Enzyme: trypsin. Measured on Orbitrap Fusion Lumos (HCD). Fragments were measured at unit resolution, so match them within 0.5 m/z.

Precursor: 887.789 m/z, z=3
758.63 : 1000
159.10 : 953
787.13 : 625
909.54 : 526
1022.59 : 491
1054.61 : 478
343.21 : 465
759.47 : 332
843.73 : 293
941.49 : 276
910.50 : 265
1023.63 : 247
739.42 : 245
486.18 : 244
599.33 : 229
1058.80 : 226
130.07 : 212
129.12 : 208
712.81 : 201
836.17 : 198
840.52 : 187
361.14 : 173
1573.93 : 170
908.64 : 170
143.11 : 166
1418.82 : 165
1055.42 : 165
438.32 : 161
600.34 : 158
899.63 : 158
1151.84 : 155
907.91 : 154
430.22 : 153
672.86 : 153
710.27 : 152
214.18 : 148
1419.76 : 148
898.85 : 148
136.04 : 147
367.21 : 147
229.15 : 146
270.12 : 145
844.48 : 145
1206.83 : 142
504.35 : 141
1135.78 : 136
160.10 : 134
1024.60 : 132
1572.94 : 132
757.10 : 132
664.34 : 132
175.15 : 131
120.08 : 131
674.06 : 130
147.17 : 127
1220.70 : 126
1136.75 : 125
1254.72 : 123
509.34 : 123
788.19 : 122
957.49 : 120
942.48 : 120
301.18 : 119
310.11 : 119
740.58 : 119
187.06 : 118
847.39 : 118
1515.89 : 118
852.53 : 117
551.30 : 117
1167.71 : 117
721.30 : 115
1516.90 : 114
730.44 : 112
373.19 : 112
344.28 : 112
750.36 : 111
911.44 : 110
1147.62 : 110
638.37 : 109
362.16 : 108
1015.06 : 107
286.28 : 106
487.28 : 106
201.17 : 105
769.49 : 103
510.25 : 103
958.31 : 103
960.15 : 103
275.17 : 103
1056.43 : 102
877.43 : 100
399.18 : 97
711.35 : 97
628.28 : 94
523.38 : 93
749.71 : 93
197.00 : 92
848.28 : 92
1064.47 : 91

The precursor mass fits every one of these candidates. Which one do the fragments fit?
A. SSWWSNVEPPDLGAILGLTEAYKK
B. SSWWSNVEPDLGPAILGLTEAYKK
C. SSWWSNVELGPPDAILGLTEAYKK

C. Match counts for b and y ions: 17 for A, 17 for B and 23 for C.

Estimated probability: 99%
Interpreted peaks:
147.17 → y1
275.17 → y2
438.32 → y3
509.34 → y4
638.37 → y5
739.42 → y6
852.53 → y7
909.54 → y8
1022.59 → y9
1135.78 → y10
1206.83 → y11
1418.82 → y13
710.27 → y13 2+
1515.89 → y14
758.63 → y14 2+
1572.94 → y15
787.13 → y15 2+
843.73 → y16 2+
907.91 → y17 2+
957.49 → y18 2+
175.15 → b2
361.14 → b3
847.39 → b7
130.07 → y1-NH3
343.21 → b3-H2O
136.04 → imm Y
159.10 → imm W
740.58 → y6 iso1
910.50 → y8 iso1
1023.63 → y9 iso1
1419.76 → y13 iso1
1516.90 → y14 iso1